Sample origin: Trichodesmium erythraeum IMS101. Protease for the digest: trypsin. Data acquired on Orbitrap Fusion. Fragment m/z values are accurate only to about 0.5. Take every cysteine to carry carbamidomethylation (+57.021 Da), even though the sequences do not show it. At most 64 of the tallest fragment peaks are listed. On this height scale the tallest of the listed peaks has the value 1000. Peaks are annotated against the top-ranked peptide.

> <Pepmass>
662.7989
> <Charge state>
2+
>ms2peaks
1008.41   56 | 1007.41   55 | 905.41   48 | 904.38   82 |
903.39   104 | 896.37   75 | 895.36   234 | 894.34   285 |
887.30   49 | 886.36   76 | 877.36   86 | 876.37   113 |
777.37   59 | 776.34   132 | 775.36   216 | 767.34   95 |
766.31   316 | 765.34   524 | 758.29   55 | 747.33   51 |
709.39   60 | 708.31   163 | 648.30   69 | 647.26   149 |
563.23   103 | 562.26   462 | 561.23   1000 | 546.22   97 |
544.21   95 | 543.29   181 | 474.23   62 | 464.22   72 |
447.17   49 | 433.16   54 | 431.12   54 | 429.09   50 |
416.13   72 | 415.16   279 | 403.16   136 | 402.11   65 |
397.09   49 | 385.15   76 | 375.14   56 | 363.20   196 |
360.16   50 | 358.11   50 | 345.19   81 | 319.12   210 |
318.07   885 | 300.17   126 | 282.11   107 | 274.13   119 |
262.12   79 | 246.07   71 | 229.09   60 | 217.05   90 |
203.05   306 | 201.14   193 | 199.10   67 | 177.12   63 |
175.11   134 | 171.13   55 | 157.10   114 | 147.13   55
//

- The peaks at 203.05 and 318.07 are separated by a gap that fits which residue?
  The interval measures 115.02 and matches aspartate (D), residue mass 115.03.

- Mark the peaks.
  147.13 y1 +K | 262.12 y2 +D | 363.20 y3 +T | 464.22 y4 +T | 561.23 y5 +P | 708.31 y6 +F | 765.34 y7 +G | 894.34 y8 +E | 1007.41 y9 +L | 203.05 b2 +SD | 318.07 b3 +D | 431.12 b4 +L | 345.19 y3-18 | 447.17 y4-17 | 543.29 y5-18 | 747.33 y7-18 | 876.37 y8-18 | 300.17 b3-18 | 175.11 a2 | 403.16 a4 | 562.26 y5 13C | 709.39 y6 13C | 766.31 y7 13C

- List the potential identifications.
  SDDLEGFPTTDK 99%